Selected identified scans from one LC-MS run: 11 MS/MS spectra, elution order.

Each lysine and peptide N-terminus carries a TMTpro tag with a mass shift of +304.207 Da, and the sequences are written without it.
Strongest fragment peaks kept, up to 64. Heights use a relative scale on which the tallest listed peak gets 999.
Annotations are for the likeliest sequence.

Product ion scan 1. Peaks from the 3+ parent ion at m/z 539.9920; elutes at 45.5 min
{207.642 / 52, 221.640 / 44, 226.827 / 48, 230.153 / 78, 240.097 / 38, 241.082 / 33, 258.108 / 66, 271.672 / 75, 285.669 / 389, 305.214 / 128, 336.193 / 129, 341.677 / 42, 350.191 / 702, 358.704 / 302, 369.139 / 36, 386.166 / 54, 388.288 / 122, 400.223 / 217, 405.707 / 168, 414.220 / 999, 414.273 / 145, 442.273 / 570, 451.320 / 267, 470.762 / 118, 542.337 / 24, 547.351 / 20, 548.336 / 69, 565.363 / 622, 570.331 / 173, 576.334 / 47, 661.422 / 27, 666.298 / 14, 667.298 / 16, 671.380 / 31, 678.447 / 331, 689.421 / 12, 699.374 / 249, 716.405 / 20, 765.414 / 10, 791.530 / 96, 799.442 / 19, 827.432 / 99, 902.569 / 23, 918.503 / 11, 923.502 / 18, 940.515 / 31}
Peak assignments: 451.32 y1 +K; 565.36 y2 +N; 678.45 y3 +L; 791.53 y4 +L; 442.27 b1 +H; 221.64 b1(2+); 570.33 b2 +Q; 285.67 b2(2+); 699.37 b3 +E; 350.19 b3(2+); 827.43 b4 +Q; 414.22 b4(2+); 940.52 b5 +L; 470.76 b5(2+); 547.35 y2-18; 548.34 y2-17; 661.42 y3-17; 902.57 y5-17; 341.68 b3-17(2+); 405.71 b4-17(2+); 542.34 a2; 671.38 a3; 799.44 a4; 240.10 internal QE-18; 258.11 internal QE; 386.17 internal QEQ; 305.21 whole tag
Sequence: HQEQLLNK - confident, 99%
Modified residues: only the fixed ones
Chemical formula: C59[13C]14H122N16[15N]4O20
Monoisotopic mass: 1616.9495 Da
Cleavages seen: 7 of 7
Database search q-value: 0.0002
From protein: Cation efflux system protein, AcrB/AcrD/AcrF family protein (Bd2226, Q6ML00)
Protein's organism: Bdellovibrio bacteriovorus
Measured neutral mass: 1616.954 Da
Order not shown by the fragments: none

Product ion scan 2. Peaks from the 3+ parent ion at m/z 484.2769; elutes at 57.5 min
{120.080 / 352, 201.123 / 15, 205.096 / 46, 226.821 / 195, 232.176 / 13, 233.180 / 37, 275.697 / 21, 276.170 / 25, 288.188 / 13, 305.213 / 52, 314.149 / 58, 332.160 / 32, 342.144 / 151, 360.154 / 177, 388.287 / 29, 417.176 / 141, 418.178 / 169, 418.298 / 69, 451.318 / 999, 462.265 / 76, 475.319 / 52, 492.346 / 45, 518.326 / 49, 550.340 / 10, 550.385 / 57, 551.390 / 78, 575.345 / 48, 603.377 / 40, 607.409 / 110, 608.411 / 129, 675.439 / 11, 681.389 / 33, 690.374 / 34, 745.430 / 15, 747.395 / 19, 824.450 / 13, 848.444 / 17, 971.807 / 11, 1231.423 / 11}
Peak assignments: 462.27 y4; 575.35 y5 +I; 690.37 y6 +D; 747.40 y7 +G; 848.44 y8 +T; 418.30 b1 +L; 475.32 b2 +G; 603.38 b3 +Q; 305.21 whole tag
Sequence: LGQTGDISLSR - fairly confident, 90%
Modified residues: only the fixed ones
Chemical formula: C55[13C]7H108N16[15N]2O21
Monoisotopic mass: 1449.8112 Da
Cleavages seen: 7 of 10
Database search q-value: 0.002
From protein: Poxvirus G6 (Bd3605, Q6MHE4)
Protein's organism: Bdellovibrio bacteriovorus
Measured neutral mass: 1449.809 Da
Order not shown by the fragments: S8-R11

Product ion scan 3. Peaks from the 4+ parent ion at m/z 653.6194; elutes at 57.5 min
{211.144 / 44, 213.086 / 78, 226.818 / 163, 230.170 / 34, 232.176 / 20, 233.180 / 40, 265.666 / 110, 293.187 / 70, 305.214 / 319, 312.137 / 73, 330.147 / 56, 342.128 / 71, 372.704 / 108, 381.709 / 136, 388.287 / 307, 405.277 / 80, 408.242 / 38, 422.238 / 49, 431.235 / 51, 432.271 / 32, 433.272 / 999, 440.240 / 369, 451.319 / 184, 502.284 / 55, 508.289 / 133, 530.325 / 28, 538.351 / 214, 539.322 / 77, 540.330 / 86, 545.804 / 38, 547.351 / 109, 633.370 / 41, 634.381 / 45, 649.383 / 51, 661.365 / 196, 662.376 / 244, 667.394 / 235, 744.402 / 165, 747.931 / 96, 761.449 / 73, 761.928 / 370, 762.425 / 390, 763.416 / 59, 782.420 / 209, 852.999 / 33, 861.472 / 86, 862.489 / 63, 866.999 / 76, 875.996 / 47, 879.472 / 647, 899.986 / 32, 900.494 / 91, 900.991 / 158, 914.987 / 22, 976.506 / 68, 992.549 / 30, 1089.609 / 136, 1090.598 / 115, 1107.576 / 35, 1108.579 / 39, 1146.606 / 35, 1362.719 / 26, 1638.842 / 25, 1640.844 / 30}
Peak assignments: 451.32 y1 +K; 538.35 y2 +S; 667.39 y3 +E; 782.42 y4 +D; 879.47 y5 +P; 440.24 y5(2+); 992.55 y6 +L; 1089.61 y7 +P; 876.00 y10(2+) +DNK; 433.27 b1 +Q; 530.33 b2 +P; 661.37 b3 +M; 976.51 b6 +TVD; 761.93 b8(2+) +NK; 867.00 b10(2+) +PL; 649.38 y3-18; 431.24 y5-18(2+); 744.40 b4-18; 405.28 a1; 633.37 a3; 211.14 internal PL; 213.09 internal PD; 312.14 internal PMT-18; 330.15 internal PMT; 342.13 internal PDE; 547.35 internal NK; 662.38 internal DNK; 761.45 internal VDNK; 305.21 whole tag; 762.43 b8(2+) iso1
Sequence: QPMTVDNKPLPDESK - confident, 99%
Modified residues: only the fixed ones
Chemical formula: C96[13C]21H194N22[15N]6O35S
Monoisotopic mass: 2610.4509 Da
Cleavages seen: 12 of 14
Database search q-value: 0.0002
From protein: Lipoprotein (Bd3070, Q6MIS8)
Protein's organism: Bdellovibrio bacteriovorus
Measured neutral mass: 2610.448 Da
Order not shown by the fragments: T4-V5, N7-K8

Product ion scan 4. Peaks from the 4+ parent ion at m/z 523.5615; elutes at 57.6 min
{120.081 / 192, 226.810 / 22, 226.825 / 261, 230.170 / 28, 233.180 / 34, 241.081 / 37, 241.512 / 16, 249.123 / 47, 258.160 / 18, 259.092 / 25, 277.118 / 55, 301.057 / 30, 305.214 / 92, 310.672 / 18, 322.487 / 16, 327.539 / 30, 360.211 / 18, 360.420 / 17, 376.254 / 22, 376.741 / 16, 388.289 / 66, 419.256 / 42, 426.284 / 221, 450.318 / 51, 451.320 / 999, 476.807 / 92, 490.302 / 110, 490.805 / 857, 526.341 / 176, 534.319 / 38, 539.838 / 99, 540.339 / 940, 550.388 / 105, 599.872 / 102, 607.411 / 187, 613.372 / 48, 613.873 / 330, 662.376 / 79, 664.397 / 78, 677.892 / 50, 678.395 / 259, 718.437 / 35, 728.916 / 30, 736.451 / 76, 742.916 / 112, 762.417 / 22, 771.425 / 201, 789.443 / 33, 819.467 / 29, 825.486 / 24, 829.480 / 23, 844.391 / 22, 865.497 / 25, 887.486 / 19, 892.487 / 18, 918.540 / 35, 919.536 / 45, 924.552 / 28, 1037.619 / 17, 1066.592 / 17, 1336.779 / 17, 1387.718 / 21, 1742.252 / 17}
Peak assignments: 451.32 y1 +K; 550.39 y2 +V; 607.41 y3 +G; 736.45 y4 +E; 865.50 y5 +E; 419.26 b1 +N; 426.28 b2(2+) +K; 490.81 b3(2+) +E; 540.34 b4(2+) +V; 613.87 b5(2+) +F; 678.40 b6(2+) +E; 742.92 b7(2+) +E; 771.43 b8(2+) +G; 718.44 y4-18; 762.42 b8-18(2+); 241.08 internal EE-18; 249.12 internal FE-28; 259.09 internal EE; 277.12 internal FE; 120.08 Imm-F; 305.21 whole tag
Sequence: NKEVFEEGVK - confident, 99%
Modified residues: only the fixed ones
Chemical formula: C76[13C]21H158N16[15N]6O27
Monoisotopic mass: 2090.2193 Da
Cleavages seen: 9 of 9
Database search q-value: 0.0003
From protein: Electron transfer flavoprotein-ubiquinone oxidoreductase (etf-QO, Q6MPB3)
Protein's organism: Bdellovibrio bacteriovorus
Measured neutral mass: 2090.217 Da
Order not shown by the fragments: none

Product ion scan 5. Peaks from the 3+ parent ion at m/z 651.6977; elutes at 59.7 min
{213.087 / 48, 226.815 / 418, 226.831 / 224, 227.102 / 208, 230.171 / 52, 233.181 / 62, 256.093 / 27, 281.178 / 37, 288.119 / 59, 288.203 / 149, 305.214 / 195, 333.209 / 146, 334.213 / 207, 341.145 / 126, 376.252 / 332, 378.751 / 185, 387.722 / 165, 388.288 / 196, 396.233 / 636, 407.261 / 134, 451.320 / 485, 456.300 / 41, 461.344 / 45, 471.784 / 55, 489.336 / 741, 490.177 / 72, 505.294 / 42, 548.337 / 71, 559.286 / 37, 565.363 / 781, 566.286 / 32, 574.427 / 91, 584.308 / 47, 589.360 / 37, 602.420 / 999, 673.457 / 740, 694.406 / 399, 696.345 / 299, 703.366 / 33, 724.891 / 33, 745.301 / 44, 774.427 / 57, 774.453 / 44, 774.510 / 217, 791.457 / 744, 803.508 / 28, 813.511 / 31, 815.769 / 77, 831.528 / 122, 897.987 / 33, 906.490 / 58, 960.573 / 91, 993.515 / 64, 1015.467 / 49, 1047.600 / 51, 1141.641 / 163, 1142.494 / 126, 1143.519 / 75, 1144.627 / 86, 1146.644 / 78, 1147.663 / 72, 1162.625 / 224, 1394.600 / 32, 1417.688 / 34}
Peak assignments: 451.32 y1 +K; 565.36 y2 +N; 694.41 y3 +E; 791.46 y4 +P; 396.23 y4(2+); 906.49 y5 +D; 993.52 y6 +S; 376.25 b1 +A; 489.34 b2 +L; 602.42 b3 +L; 673.46 b4 +A; 774.51 b5 +T; 831.53 b6 +G; 960.57 b7 +E; 1047.60 b8 +S; 1162.63 b9 +D; 548.34 y2-17; 774.43 y4-17; 387.72 y4-17(2+); 813.51 b6-18; 1144.63 b9-18; 461.34 a2; 574.43 a3; 213.09 internal DP; 227.10 internal PE; 288.12 internal TGE; 341.15 internal PEN; 305.21 whole tag
Sequence: ALLATGESDPENK - confident, 99%
Modified residues: only the fixed ones
Chemical formula: C72[13C]14H143N17[15N]4O29
Monoisotopic mass: 1952.0712 Da
Cleavages seen: 12 of 12
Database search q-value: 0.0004
From protein: GP-PDE domain-containing protein (Bd2198, Q6ML24)
Protein's organism: Bdellovibrio bacteriovorus
Measured neutral mass: 1952.071 Da
Order not shown by the fragments: none

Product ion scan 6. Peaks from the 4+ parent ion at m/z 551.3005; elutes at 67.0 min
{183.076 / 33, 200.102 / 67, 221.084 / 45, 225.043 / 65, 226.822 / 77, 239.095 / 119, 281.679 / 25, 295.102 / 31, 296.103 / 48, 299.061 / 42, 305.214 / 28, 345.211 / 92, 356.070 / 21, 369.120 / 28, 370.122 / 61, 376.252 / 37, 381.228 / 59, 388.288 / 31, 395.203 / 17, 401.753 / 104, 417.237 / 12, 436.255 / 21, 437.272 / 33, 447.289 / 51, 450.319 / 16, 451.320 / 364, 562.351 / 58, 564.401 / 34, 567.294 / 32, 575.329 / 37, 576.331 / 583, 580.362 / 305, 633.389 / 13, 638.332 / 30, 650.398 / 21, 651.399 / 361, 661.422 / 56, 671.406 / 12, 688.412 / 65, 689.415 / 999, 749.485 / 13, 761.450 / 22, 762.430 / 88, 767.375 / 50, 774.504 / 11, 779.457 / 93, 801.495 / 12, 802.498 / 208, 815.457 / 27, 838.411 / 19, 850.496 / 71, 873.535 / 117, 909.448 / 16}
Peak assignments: 451.32 y1 +K; 564.40 y2 +I; 749.49 y4 +GQ; 436.26 b1 +M; 567.29 b2 +M; 638.33 b3 +A; 767.38 b4 +E; 838.41 b5 +A; 909.45 b6 +A; 305.21 whole tag
Sequence: MMAEAASTDVAAGQIK - fairly confident, 90%
Modified residues: only the fixed ones
Chemical formula: C81[13C]14H162N20[15N]4O30S2
Monoisotopic mass: 2201.1681 Da
Cleavages seen: 9 of 15
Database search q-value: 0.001
From protein: Outer membrane protein (Bd2767, Q6MJK8)
Protein's organism: Bdellovibrio bacteriovorus
Measured neutral mass: 2201.173 Da
Order not shown by the fragments: S7-A12, G13-Q14
Probably co-isolated: AAEIIAQAEK (3+), giving 447.29 b2; 576.33 b3; 580.36 y2; 651.40 y3; 689.42 b4; 779.46 y4; 802.50 b5; 850.50 y5; 873.54 b6

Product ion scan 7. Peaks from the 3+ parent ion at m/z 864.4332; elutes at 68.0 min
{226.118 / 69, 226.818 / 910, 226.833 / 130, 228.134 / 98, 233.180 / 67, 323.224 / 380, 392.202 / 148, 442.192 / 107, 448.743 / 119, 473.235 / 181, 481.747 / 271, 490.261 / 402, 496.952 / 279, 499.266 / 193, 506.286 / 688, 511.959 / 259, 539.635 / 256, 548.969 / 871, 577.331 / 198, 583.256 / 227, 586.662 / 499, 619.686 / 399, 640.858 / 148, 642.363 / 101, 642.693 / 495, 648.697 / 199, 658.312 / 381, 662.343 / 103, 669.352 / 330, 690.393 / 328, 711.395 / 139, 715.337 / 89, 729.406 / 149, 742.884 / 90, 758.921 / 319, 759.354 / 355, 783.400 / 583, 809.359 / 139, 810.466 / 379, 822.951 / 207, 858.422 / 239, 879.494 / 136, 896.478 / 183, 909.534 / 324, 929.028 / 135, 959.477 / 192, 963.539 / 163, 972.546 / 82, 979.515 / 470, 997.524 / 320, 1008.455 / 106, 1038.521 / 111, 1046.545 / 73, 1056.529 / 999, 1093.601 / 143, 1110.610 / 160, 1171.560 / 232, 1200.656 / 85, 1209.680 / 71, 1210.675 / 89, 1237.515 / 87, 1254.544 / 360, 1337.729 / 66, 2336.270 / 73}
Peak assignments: 583.26 y6; 1254.54 y13; 506.29 b2 +SN; 669.35 b3 +Y; 783.40 b4 +N; 896.48 b5 +L; 997.52 b6 +T; 1110.61 b7 +I; 1209.68 b8 +V; 1337.73 b9 +Q; 1237.52 y13-17; 979.52 b6-18; 858.42 prec-18(3+); 226.12 internal PGA; 442.19 internal PGASE; 1210.68 b8 iso1
Sequence: SNYNLTIVQPGASEVMHAQGGN - fairly confident, 90%
Modified residues: only the fixed ones
Chemical formula: C104[13C]7H176N30[15N]2O37S
Monoisotopic mass: 2590.2770 Da
Cleavages seen: 9 of 21
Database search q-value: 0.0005
From protein: NADH dehydrogenase I chain M (nuoM, Q6MGN7)
Protein's organism: Bdellovibrio bacteriovorus
Measured neutral mass: 2590.278 Da
Order not shown by the fragments: S1-N2, P10-M16, H17-N22

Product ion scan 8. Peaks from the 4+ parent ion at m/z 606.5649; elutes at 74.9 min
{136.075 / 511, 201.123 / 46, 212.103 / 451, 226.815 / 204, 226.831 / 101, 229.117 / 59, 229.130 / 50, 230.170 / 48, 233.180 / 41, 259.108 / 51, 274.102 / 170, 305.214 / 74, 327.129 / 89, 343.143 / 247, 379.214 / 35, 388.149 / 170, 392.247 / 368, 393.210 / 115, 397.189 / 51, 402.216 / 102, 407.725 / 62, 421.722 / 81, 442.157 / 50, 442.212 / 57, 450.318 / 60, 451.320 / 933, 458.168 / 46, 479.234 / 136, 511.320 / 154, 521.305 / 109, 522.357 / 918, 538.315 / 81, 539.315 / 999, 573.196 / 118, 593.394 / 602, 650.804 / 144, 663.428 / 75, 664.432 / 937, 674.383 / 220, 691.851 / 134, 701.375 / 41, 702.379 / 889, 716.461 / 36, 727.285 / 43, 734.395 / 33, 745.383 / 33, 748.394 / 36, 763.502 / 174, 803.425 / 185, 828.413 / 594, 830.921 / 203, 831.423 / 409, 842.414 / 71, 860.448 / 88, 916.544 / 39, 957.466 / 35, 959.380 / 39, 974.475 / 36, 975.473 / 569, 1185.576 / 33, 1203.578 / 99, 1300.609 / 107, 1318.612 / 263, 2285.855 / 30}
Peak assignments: 451.32 y1 +K; 522.36 y2 +A; 593.39 y3 +A; 664.43 y4 +A; 763.50 y5 +V; 392.25 b1 +S; 539.32 b2 +F; 702.38 b3 +Y; 803.43 b4 +T; 860.45 b5 +G; 975.47 b6 +D; 1203.58 b8 +LD; 1318.61 b9 +D; 521.31 b2-18; 957.47 b6-18; 1185.58 b8-18; 1300.61 b9-18; 511.32 a2; 674.38 a3; 201.12 internal DL-28; 212.10 internal PN; 229.12 internal DL; 274.10 internal TGD; 327.13 internal DPN; 343.14 internal PNM; 442.16 internal DDPN; 442.21 internal PNMV; 458.17 internal DPNM; 136.08 Imm-Y; 305.21 whole tag
Sequence: SFYTGDLDDPNMVAAAK - confident, 99%
Modified residues: only the fixed ones
Chemical formula: C95[13C]14H169N21[15N]4O34S
Monoisotopic mass: 2422.2336 Da
Cleavages seen: 13 of 16
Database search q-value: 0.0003
From protein: Uncharacterized protein (Bd3000, Q6MIZ4)
Protein's organism: Bdellovibrio bacteriovorus
Measured neutral mass: 2422.230 Da
Order not shown by the fragments: L7-D8, P10-M12

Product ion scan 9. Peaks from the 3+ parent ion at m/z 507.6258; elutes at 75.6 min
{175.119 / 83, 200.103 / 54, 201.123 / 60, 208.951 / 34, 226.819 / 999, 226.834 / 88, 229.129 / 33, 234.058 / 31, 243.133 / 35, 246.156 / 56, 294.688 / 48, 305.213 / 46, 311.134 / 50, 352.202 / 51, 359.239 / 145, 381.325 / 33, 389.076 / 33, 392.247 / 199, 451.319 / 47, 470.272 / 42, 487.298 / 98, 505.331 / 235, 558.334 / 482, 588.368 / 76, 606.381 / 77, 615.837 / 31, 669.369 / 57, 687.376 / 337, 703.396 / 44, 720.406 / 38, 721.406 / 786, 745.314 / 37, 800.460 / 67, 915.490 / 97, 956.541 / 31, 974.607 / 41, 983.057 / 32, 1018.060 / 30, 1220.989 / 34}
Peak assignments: 175.12 y1 +R; 246.16 y2 +A; 359.24 y3 +L; 487.30 y4 +Q; 558.33 y5 +A; 687.38 y6 +E; 800.46 y7 +L; 915.49 y8 +D; 392.25 b1 +S; 505.33 b2 +L; 606.38 b3 +T; 721.41 b4 +D; 229.13 y2-17; 470.27 y4-17; 669.37 y6-18; 588.37 b3-18; 703.40 b4-18; 200.10 internal AQ; 243.13 internal LE; 305.21 whole tag
Sequence: SLTDLEAQLAR - confident, 99%
Modified residues: only the fixed ones
Chemical formula: C59[13C]7H114N16[15N]2O22
Monoisotopic mass: 1519.8531 Da
Cleavages seen: 10 of 10
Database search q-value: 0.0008
From protein: Chromosome partition protein Smc (smc, Q6MNS9)
Protein's organism: Bdellovibrio bacteriovorus
Measured neutral mass: 1519.856 Da
Order not shown by the fragments: none

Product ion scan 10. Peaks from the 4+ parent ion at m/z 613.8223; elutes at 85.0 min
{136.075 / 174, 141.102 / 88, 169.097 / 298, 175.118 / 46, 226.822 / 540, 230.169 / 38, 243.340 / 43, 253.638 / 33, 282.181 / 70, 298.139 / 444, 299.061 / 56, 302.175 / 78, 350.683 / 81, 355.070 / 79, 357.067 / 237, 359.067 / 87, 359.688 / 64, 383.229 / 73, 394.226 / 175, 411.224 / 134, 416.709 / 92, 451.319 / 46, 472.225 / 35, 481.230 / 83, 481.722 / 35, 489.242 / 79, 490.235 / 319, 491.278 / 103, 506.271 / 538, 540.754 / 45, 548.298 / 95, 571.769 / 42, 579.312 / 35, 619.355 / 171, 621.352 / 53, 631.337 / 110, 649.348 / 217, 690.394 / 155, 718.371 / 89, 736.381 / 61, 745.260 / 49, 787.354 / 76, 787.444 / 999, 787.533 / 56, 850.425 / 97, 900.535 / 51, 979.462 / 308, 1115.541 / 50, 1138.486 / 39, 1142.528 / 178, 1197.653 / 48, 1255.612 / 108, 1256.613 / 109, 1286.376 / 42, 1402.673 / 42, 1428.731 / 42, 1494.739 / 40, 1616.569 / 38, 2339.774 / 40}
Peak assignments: 175.12 y1 +R; 506.27 y4 +PSF; 253.64 y4(2+); 619.36 y5 +L; 690.39 y6 +A; 787.44 y7 +P; 394.23 y7(2+); 900.54 y8 +I; 1197.65 y11 +PAE; 491.28 b2 +GE; 548.30 b3 +G; 649.35 b4 +T; 736.38 b5 +S; 850.43 b6 +N; 979.46 b7 +E; 1142.53 b8 +Y; 1255.61 b9 +L; 489.24 y4-17; 631.34 b4-18; 718.37 b5-18; 621.35 a4; 141.10 internal PA-28; 169.10 internal PA; 282.18 internal LPA; 298.14 internal PAE; 411.22 internal LPAE; 579.31 internal PAEIPA; 136.08 Imm-Y; 1256.61 b9 iso1
Sequence: GEGTSNEYLPAEIPALPSFR - confident, 99%
Modified residues: only the fixed ones
Chemical formula: C104[13C]7H171N25[15N]2O35
Monoisotopic mass: 2451.2606 Da
Cleavages seen: 14 of 19
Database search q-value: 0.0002
From protein: AMP nucleosidase (amn, Q6MNL5)
Protein's organism: Bdellovibrio bacteriovorus
Measured neutral mass: 2451.260 Da
Order not shown by the fragments: G1-E2, P10-E12, P17-F19

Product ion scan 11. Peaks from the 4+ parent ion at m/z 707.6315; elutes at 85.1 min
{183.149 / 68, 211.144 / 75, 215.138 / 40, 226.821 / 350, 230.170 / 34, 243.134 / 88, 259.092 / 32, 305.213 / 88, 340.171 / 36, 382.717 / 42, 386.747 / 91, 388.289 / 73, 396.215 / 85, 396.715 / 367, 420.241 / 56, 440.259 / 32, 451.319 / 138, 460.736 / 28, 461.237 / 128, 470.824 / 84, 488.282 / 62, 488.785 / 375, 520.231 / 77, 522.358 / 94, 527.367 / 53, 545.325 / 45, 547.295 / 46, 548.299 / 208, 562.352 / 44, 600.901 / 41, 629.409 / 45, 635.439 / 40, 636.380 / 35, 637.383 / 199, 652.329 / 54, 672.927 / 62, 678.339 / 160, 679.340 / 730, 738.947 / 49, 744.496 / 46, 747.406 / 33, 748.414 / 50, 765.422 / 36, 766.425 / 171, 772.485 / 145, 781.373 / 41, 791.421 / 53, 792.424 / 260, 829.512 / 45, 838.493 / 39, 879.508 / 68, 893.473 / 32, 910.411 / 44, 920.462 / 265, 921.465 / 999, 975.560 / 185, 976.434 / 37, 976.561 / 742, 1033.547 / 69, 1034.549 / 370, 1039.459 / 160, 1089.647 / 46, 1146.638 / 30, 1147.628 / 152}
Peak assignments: 451.32 y1 +K; 470.82 y3(2+) +GK; 527.37 y4(2+) +L; 600.90 y5(2+) +F; 629.41 y6(2+) +G; 672.93 y7(2+) +S; 838.49 y10(2+) +AEM; 652.33 b3 +SME; 781.37 b4 +E; 910.41 b5 +E; 1039.46 b6 +E; 305.21 whole tag
Sequence: SMEEEEIAEMSGFLGKK - fairly confident, 90%
Modified residues: only the fixed ones
Chemical formula: C105[13C]21H206N22[15N]6O39S2
Monoisotopic mass: 2826.4965 Da
Cleavages seen: 11 of 16
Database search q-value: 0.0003
From protein: Uncharacterized protein (Bd2525, Q6MK85)
Protein's organism: Bdellovibrio bacteriovorus
Measured neutral mass: 2826.497 Da
Order not shown by the fragments: S1-E3, A8-M10, G15-K16
Probably co-isolated: DQMIEILPLEKGE (3+), giving 548.30 b2; 637.38 y3; 679.34 b3; 766.43 y4; 792.42 b4; 879.51 y5; 921.47 b5; 976.56 y6; 1034.55 b6; 1089.65 y7; 1147.63 b7

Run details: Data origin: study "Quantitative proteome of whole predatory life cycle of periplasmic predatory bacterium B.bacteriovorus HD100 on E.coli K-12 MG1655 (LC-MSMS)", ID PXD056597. The biological source of the sample is Bdellovibrio bacteriovorus HD100. The sample: strain: HD100 and K-12 MG1655; material: cell pellet; genotype: wild type; medium: Ca/HEPES buffer. Protein digestion was performed with trypsin. These spectra were measured on Orbitrap Fusion Lumos.